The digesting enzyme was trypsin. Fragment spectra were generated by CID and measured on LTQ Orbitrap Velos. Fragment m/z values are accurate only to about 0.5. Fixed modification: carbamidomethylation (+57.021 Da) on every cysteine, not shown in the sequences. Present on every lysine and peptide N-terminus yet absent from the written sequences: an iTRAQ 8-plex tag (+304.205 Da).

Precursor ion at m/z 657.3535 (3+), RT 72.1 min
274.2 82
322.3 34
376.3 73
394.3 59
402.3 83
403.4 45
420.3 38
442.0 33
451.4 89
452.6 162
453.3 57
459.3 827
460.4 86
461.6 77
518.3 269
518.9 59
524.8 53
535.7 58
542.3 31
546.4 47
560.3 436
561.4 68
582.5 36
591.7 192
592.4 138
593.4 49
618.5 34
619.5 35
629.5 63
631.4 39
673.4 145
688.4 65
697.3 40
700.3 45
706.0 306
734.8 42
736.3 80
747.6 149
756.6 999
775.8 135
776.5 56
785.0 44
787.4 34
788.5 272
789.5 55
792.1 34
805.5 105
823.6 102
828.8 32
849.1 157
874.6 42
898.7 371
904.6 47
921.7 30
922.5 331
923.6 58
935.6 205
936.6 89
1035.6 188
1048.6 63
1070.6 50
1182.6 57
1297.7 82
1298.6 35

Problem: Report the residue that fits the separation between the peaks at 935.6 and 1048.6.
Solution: With a residue mass of 113.1, leucine or isoleucine (L/I) matches the gap of 113.0.

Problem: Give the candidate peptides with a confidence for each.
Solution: DTQSSVLFDITGQVR - firm

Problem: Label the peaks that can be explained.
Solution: b(11)^2 at 756.6, y(4) at 459.3, y(5) at 560.3, b(14)^2 at 898.7, b(6) at 922.5, b(10)^2 at 706.0, y(7) at 788.5, b(7)^2 at 518.3, y(8) at 935.6, b(8)^2 at 591.7, b(7) at 1035.6, b(13)^2 at 849.1, b(11)-H2O^2 at 747.6, y(6) at 673.4, y(14)^2 or b(12)-H2O^2 at 775.8, b(5)-H2O at 805.5, y(8) isotope at 936.6, y(4) isotope at 460.4, y(3) at 402.3, y(2) at 274.2, b(9) at 1297.7, y(5) isotope at 561.4, y(9) at 1048.6, b(6) isotope at 923.6, b(8) at 1182.6, y(7) isotope at 789.5, y(9)^2 at 524.8, b(12)^2 at 785.0, b(3)-H2O at 631.4, b(1) at 420.3, b(9) isotope at 1298.6, y(5)-H2O at 542.3

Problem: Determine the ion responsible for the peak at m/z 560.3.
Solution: m/z 560.3 represents y(5), namely the last 5 residues (TGQVR), charge 1+.

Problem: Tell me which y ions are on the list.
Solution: y2, y3, y4, y5, y6, y7, y8 and y9.